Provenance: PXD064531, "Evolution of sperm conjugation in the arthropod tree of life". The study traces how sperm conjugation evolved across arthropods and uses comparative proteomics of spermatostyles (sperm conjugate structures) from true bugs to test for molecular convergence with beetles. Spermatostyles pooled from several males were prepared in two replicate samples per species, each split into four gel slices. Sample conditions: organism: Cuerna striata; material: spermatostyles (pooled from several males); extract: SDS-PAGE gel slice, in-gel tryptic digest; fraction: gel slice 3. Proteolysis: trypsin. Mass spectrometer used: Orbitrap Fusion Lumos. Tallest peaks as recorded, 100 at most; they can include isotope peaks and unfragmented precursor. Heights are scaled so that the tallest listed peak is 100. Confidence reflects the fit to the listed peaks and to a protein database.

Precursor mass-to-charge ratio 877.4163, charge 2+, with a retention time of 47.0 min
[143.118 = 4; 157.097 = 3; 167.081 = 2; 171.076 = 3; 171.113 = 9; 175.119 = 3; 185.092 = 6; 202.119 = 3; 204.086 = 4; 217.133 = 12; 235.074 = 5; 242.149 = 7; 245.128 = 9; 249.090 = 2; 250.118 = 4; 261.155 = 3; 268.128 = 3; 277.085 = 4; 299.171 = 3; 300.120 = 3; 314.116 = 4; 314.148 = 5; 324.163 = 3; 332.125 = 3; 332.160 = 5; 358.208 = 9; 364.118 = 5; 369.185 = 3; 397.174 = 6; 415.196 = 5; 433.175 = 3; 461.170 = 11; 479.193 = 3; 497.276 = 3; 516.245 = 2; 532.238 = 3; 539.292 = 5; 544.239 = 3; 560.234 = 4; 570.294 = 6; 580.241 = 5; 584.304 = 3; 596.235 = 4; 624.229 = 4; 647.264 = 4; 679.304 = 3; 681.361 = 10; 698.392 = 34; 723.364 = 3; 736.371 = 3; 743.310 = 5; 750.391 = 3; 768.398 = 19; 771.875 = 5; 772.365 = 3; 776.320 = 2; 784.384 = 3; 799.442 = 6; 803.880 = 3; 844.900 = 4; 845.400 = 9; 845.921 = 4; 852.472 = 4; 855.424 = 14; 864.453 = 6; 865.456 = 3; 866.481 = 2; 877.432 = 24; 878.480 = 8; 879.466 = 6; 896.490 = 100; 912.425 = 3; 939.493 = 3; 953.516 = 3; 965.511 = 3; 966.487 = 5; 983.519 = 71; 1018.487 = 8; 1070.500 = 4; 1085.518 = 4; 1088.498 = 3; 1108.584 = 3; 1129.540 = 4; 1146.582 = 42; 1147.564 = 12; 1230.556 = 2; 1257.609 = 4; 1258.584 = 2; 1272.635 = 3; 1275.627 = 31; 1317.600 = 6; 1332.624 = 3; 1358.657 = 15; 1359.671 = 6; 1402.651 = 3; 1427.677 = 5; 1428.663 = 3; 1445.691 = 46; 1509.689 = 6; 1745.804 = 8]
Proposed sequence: FPSM(ox)EYSPTPSRPGGK (confidence 99%)
Precursor mass error: +2.2 ppm
Explained intensity: 64%
From protein: Uncharacterized protein (g.18179, A0A1B6FYU9)
Location: 264-279
Precursor neutral mass: 1752.818 Da
Residues whose order the peaks leave open: P10-R12, G14-K16
Assigned peaks: 261.155 y3 +GGK, 358.208 y4 +P, 698.392 y7 +PSR, 799.442 y8 +T, 896.490 y9 +P, 983.519 y10 +S, 1146.582 y11 +Y, 1275.627 y12 +E, 1509.689 y14 +SM(ox), 803.880 y15²⁺ +P, 245.128 b2 +FP, 332.160 b3 +S, 479.193 b4 +M(ox), 497.276 y5-NH3, 584.304 y6-NH3, 681.361 y7-NH3, 879.466 y9-NH3, 965.511 y10-H2O, 966.487 y10-NH3, 1257.609 y12-H2O, 1258.584 y12-NH3, 1358.657 y13-CH4SO, 1445.691 y14-CH4SO, 771.875 y15-CH4SO²⁺, 314.148 b3-H2O, 415.196 b4-CH4SO, 544.239 b5-CH4SO, 1332.624 b12-CH4SO, 217.133 a2, 157.097 internal-PS-CO, 167.081 internal-PS-H2O, 185.092 internal-PS, 235.074 internal-SM(ox), 249.090 internal-M(ox)E-CO, 277.085 internal-M(ox)E, 314.116 internal-PSM(ox)-H2O, 332.125 internal-PSM(ox), 364.118 internal-SM(ox)E, 461.170 internal-PSM(ox)E, 539.292 internal-PTPSR, 624.229 internal-PSM(ox)EY, 1359.671 y13-CH4SO 13C